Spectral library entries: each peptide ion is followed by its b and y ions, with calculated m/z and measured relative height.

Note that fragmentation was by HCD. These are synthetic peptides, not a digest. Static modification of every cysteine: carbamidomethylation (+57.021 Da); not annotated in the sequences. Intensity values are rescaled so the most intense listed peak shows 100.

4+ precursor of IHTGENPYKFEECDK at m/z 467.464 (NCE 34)
147.113 43% [y1]; 251.150 100% [b2]; 262.140 17% [y2]; 269.635 8% [b5++]; 352.198 24% [b3]; 405.850 61% [y9+++]
409.219 29% [b4]; 414.166 2% [y6++]; 422.170 40% [y3]; 478.213 31% [y7++]; 538.262 51% [b5]; 551.213 35% [y4]
559.745 38% [y8++]; 608.271 70% [y9++]; 652.305 18% [b6]; 680.256 33% [y5]; 827.324 94% [y6]; 955.419 36% [y7]
1118.482 16% [y8]

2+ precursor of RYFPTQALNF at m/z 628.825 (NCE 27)
166.086 26% [y1]; 280.129 44% [y2]; 320.172 4% [b2]; 333.174 1% [b5++]; 393.213 6% [y3]; 397.203 17% [b6++]
432.722 52% [b7++]; 464.250 3% [y4]; 467.240 37% [b3]; 489.264 8% [b8++]; 546.285 3% [b9++]; 564.293 2% [b4]
592.309 1% [y5]; 665.341 13% [b5]; 790.409 9% [y7]; 793.399 52% [b6]; 864.436 94% [b7]; 977.520 100% [b8]
1091.563 23% [b9]

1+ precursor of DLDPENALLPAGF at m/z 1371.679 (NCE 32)
166.086 3% [y1]; 223.108 3% [y2]; 229.118 8% [b2]; 294.145 6% [y3]; 344.145 11% [b3]; 391.198 58% [y4]
441.198 4% [b4]; 504.282 25% [y5]; 684.284 7% [b6]; 755.321 100% [b7]; 868.405 66% [b8]; 981.489 14% [b9]

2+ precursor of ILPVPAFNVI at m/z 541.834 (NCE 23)
132.102 61% [y1]; 227.175 95% [b2]; 231.170 30% [y2]; 324.228 24% [b3]; 423.297 27% [b4]; 660.372 100% [y6]
738.455 14% [b7]; 852.498 80% [b8]; 856.493 65% [y8]; 951.566 43% [b9]